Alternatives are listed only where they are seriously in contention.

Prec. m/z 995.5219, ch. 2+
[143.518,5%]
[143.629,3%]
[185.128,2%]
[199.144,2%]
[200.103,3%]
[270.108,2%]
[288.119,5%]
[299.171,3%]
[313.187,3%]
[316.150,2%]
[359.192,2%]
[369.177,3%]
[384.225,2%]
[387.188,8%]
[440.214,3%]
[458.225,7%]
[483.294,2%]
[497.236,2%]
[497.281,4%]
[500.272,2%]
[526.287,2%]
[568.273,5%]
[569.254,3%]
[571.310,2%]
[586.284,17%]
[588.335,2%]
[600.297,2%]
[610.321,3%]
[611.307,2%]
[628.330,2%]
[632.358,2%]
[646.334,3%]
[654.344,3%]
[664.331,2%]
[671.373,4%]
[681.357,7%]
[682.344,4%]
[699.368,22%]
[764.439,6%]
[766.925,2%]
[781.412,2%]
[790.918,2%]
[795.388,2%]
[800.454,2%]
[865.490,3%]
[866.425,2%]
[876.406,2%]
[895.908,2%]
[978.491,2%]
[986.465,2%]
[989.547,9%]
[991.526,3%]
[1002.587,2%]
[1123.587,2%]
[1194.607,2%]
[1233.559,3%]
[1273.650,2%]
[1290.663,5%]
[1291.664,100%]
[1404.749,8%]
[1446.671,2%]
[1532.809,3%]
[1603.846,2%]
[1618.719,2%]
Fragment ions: y5 at 497.281; y8 +PAV at 764.439; y9 +T at 865.490; y12 +AEE at 1194.607; y13 +P at 1291.664; y13(2+) at 646.334; y14 +I at 1404.749; y15 +Q at 1532.809; y16 +A at 1603.846; b3 +ASE at 288.119; b4 +V at 387.188; b5 +A at 458.225; b6 +Q at 586.284; b7 +I at 699.368; y13-H2O at 1273.650; b3-H2O at 270.108; b4-H2O at 369.177; b5-H2O at 440.214; b6-H2O at 568.273; b6-NH3 at 569.254; b7-H2O at 681.357; b7-NH3 at 682.344; b10-H2O at 978.491; a4 at 359.192; a7 at 671.373; int AQ at 200.103; int VAQ at 299.171; int AQI at 313.187; int SEV at 316.150
Peptide: ASEVAQIPAEETPAVAAAEK[Label:13C(6)15N(2)]
Certainty: high
PTMs: a heavy SILAC label on K20; Formula: C79[13C]6H140N20[15N]2O32; Monoisotopic mass: 1989.0146 Da; Cleavages seen: 9 of 19; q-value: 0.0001; Protein: Failed axon connections (fax, Q95RI5); Position in protein: 2-21; Measured neutral mass: 1989.029 Da

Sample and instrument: Sample species: Drosophila melanogaster. Sample conditions: strain: S2R+; material: cells; silac mix: Hakai knockdown (heavy) vs lacZ control knockdown (light), forward. Digestion was done with trypsin. Recorded with HCD fragmentation (instrument: Q Exactive Plus).